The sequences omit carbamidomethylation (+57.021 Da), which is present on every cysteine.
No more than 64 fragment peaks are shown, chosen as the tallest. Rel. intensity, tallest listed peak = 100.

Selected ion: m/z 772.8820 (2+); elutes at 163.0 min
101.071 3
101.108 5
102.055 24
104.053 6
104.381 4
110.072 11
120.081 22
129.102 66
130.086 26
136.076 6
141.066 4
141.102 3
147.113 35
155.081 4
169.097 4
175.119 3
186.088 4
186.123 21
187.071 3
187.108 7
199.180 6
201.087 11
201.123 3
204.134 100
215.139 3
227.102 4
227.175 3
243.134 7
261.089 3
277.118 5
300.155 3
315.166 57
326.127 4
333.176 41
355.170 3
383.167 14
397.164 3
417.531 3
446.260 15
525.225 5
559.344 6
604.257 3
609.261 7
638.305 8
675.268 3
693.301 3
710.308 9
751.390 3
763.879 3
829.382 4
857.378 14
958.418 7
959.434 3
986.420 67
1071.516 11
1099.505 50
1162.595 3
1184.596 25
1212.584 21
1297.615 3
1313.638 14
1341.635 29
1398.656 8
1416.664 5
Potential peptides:
1. (pyro)-QDRPETFELIEGK, probability 0.99
Modifications: cyclisation to pyroglutamate on the N-terminus
Calculated monoisotopic mass: 1543.7518 Da
Mass error: -1.5 ppm
Bonds covered: 9 of 12
Marked peaks:
101.071 3 Imm-Q
101.108 5 Imm-K
102.055 24 Imm-E
104.053 6 ?
104.381 4 ?
110.072 11 ?
120.081 22 Imm-F
129.102 66 y1-H2O
130.086 26 y1-NH3
136.076 6 ?
141.066 4 ?
141.102 3 ?
147.113 35 y1
155.081 4 ?
169.097 4 ?
175.119 3 ?
186.088 4 ?
186.123 21 y2-H2O
187.071 3 internal EG
187.108 7 y2-NH3
199.180 6 internal LI-CO
201.087 11 ?
201.123 3 ?
204.134 100 y2
215.139 3 internal EL-CO
227.102 4 internal PE
227.175 3 internal LI
243.134 7 internal EL
261.089 3 ?
277.118 5 internal FE
300.155 3 internal IEG
315.166 57 y3-H2O
326.127 4 ?
333.176 41 y3
355.170 3 a3
383.167 14 b3
397.164 3 ?
417.531 3 ?
446.260 15 y4
525.225 5 ?
559.344 6 y5
604.257 3 internal PETFE
609.261 7 b5
638.305 8 ?
675.268 3 ?
693.301 3 ?
710.308 9 b6
751.390 3 ?
763.879 3 precursor-H2O++
829.382 4 a7
857.378 14 b7
958.418 7 ?
959.434 3 ?
986.420 67 b8
1071.516 11 a9
1099.505 50 b9
1162.595 3 y10
1184.596 25 a10
1212.584 21 b10
1297.615 3 ?
1313.638 14 a11
1341.635 29 b11
1398.656 8 b12
1416.664 5 ?

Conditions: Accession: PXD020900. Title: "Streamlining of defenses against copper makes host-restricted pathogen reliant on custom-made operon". The sample originates from Bordetella bronchiseptica. Digestion was done with trypsin. Instrument: Q Exactive.